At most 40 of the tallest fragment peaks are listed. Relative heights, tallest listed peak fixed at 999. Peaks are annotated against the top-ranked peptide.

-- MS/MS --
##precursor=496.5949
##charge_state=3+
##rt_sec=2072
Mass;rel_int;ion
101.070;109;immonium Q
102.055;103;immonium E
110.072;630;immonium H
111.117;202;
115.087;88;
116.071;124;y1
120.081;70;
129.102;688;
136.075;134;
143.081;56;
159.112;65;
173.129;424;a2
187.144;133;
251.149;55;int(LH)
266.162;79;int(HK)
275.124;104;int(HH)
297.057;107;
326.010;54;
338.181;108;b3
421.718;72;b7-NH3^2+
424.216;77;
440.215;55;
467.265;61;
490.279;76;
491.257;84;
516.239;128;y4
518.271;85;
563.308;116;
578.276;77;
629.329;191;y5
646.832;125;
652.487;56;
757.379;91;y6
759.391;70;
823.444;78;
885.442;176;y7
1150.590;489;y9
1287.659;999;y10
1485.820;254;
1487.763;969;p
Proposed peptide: SLHHKQQLERDP (confidence 99%)
PTMs: none | Monoisotopic mass: 1486.7641 Da | Share of listed intensity explained: 63% | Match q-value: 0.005 | Protein match: Neuroendocrine convertase 2 (PCSK2, P16519) | Location: 82-93 | Taxon: Homo sapiens | Neutral mass: 1486.763 Da | Residues the ladder does not order: S1-L2, H4-K5, E9-D11

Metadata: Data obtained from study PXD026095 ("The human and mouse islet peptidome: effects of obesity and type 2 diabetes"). The study covers Homo sapiens and Mus musculus. Enzyme field: none; sample not digested. Acquisition instrument: Q Exactive.